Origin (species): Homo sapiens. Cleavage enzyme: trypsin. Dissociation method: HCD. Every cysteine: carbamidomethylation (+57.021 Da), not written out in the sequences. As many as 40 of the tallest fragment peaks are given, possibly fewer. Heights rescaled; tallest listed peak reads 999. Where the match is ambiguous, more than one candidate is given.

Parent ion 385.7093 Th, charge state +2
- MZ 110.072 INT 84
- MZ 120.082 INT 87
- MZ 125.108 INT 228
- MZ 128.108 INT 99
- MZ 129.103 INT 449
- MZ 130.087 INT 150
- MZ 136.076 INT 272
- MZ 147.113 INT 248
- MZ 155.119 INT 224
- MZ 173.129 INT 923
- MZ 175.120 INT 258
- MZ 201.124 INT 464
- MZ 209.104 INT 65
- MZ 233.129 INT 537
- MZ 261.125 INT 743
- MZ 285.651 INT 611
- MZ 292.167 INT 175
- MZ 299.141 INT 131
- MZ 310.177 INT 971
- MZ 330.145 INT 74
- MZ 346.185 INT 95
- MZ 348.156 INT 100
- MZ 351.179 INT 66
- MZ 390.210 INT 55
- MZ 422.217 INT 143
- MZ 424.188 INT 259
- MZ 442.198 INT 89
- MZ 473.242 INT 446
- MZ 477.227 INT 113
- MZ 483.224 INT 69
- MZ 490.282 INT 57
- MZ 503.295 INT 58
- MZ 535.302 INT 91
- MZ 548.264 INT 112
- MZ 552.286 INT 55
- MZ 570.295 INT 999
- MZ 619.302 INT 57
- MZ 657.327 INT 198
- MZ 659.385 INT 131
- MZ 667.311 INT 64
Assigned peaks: 129.103 (y1-H2O) | 130.087 (y1-NH3) | 136.076 (Y immonium) | 147.113 (y1) | 173.129 (a2) | 201.124 (b2) | 233.129 (int(PY-CO)) | 261.125 (int(PY)) | 285.651 (y4 2+) | 292.167 (y2-H2O) | 310.177 (y2) | 330.145 (int(SPY-H2O)) | 348.156 (int(SPY)) | 424.188 (int(PYY)) | 473.242 (y3) | 552.286 (y4-H2O) | 570.295 (y4) | 657.327 (y5)
Candidate: LSPYYK [confident, 99%]
Modifications: none; Chemical formula: C38H55N7O10; Bond coverage: 5 of 5; Neutral mass: 769.404 Da; Order not shown by the fragments: none